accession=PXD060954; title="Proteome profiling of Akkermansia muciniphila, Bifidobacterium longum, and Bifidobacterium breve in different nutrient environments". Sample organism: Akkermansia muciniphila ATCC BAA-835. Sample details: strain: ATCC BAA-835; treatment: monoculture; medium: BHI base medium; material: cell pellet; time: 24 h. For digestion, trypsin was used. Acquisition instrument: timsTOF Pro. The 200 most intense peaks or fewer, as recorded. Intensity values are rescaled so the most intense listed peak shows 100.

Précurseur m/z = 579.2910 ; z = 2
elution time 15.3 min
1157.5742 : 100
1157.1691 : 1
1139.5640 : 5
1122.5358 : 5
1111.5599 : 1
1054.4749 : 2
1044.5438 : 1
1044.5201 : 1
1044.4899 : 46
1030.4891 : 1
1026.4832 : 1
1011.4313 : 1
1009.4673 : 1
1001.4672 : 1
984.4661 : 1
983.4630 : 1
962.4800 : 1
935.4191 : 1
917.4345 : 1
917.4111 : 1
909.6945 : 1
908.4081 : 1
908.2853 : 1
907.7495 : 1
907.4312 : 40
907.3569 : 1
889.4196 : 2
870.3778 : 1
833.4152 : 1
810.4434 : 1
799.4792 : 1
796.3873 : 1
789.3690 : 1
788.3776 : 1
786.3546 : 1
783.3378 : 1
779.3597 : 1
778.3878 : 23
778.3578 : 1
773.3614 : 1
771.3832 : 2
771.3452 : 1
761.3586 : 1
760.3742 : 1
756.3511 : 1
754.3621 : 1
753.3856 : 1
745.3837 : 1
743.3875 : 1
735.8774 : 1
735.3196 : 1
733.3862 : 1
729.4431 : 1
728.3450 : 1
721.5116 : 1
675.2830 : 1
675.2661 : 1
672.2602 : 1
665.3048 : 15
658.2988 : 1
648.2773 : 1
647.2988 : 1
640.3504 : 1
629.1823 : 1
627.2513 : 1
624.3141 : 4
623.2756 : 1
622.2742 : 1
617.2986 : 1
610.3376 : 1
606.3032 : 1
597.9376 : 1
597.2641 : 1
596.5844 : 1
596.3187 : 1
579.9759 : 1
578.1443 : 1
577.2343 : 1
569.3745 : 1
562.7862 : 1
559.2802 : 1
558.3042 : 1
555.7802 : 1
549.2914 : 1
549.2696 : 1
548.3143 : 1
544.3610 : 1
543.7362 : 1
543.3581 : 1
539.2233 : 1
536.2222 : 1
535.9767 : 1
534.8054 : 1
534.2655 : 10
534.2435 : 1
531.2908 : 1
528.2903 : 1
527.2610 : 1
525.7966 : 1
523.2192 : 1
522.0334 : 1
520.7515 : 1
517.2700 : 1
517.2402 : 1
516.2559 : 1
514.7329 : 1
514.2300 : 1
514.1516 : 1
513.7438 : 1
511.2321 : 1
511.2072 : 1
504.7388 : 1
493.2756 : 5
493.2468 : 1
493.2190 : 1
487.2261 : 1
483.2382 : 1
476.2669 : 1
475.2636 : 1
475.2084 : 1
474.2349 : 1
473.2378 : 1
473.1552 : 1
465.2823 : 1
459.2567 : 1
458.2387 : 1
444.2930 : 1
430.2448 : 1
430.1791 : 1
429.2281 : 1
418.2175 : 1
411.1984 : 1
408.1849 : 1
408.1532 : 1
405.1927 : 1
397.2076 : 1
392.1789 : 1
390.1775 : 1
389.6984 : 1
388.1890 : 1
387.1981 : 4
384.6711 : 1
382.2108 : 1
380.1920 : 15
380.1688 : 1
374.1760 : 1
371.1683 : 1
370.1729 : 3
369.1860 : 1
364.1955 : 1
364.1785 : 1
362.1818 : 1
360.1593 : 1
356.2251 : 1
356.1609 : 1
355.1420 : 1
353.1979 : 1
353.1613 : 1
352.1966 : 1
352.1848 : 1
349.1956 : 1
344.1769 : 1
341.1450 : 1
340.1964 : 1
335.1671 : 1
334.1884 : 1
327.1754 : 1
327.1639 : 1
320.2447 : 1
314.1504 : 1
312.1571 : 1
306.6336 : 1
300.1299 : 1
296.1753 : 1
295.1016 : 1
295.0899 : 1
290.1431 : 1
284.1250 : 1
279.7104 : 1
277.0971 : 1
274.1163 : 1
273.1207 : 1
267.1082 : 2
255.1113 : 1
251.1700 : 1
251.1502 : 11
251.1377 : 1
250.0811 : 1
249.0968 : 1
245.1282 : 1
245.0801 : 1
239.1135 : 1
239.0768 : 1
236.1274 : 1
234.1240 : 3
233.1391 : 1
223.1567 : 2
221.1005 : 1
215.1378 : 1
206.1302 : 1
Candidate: LHELMFPDR (prob. 0.99)
PTMs: none; Bond coverage: 8 of 8; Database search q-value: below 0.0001; From protein: Tetratricopeptide repeat protein (Amuc_0543, B2UP11); Protein positions: 296-304; Neutral mass: 1156.567 Da
Peak labels: precursor = 1157.5742; y8 = 1044.4899; y7 = 907.4312; y6 = 778.3878; y5 = 665.3048; b3 = 380.1920; b2 = 251.1502; y4 = 534.2655; b4 = 493.2756; y3 = 387.1981; b5 = 624.3141; y3-17 = 370.1729; int HE = 267.1082; b6 = 771.3832; a2 = 223.1567; y7-18 = 889.4196; b3-18 = 362.1818; y4-17 = 517.2402; int HELM = 511.2321; y8-18 = 1026.4832; a4 = 465.2823; b8 = 983.4630; a6 = 743.3875; a5 = 596.3187; b8 iso1 = 984.4661; int HE-28 = 239.1135; y6-17 = 761.3586; int ELM = 374.1760; y8-17^2+ = 514.2300; y8-18^2+ = 513.7438; a3 = 352.1966; y6-18 = 760.3742; int HE-18 = 249.0968; b5-18 = 606.3032; int FP = 245.1282; int ELM-18 = 356.1609; b2-18 = 233.1391; y2-17 = 273.1207; b4-18 = 475.2636; y3-18 = 369.1860; y8-17^2+ iso1 = 514.7329; y4-18 = 516.2559; y6^2+ = 389.6984; y2 = 290.1431; y5-17 = 648.2773; a3 iso1 = 353.1979; y5-18 = 647.2988